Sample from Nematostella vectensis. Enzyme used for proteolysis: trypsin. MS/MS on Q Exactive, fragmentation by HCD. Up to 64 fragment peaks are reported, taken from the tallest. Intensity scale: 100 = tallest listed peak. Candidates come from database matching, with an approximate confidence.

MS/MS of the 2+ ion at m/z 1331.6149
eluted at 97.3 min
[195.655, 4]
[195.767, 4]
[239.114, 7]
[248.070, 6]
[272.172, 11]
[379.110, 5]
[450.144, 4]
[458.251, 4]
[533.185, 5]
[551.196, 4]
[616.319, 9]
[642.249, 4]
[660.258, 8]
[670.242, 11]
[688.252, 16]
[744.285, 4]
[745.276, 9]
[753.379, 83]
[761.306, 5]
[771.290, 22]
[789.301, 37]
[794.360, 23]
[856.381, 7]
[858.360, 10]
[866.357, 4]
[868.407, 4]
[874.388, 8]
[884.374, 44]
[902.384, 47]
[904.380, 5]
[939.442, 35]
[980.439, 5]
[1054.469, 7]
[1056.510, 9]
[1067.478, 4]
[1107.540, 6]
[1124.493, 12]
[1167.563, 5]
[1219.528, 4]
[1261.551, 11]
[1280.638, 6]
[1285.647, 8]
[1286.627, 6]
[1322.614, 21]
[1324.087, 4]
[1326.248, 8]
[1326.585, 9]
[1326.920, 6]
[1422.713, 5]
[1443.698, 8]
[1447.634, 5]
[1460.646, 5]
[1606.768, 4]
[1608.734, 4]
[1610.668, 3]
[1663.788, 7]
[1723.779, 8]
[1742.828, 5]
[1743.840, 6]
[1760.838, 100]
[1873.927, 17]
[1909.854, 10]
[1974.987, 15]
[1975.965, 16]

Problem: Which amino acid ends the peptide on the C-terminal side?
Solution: R, arginine.

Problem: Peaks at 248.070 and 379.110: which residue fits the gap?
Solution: With a residue mass of 131.040, methionine (M) matches the gap of 131.040.

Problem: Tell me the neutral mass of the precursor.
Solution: 2661.215 Da, from (m/z − 1.00728) × 2.

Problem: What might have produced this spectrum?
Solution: SC[Carbamidomethyl]MATHTLPGYYLLDADHGTWPR
Reliability: 99%

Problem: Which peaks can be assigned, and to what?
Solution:
- y(2)+, 272.172
- y(3)+, 458.251
- y(5)+, 616.319
- y(6)+, 753.379
- y(7)+, 868.407
- y(8)+, 939.442
- y(9)+, 1054.469
- y(10)+, 1167.563
- y(11)+, 1280.638
- y(12)+, 1443.698
- y(13)+, 1606.768
- y(14)+, 1663.788
- y(15)+, 1760.838
- y(16)+, 1873.927
- y(17)+, 1974.987
- y(18)++, 1056.510
- b(2)+, 248.070
- b(3)+, 379.110
- b(4)+, 450.144
- b(5)+, 551.196
- b(6)+, 688.252
- b(7)+, 789.301
- b(8)+, 902.384
- b(11)+, 1219.528
- b(15)+, 1723.779
- b(17)+, 1909.854
- y(15)-H2O+, 1742.828
- b(5)-H2O+, 533.185
- b(6)-H2O+, 670.242
- b(7)-H2O+, 771.290
- b(8)-H2O+, 884.374
- a(6)+, 660.258
- a(7)+, 761.306
- a(8)+, 874.388
- precursor-H2O++, 1322.614
- internal TH, 239.114
- y(15)-H2O+ M+1, 1743.840

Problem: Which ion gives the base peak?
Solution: m/z 1760.838 is y(15)+: the last 15 residues (PGYYLLDADHGTWPR), charge 1+.

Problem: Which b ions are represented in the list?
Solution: b2, b3, b4, b5, b6, b7, b8, b11, b15 and b17.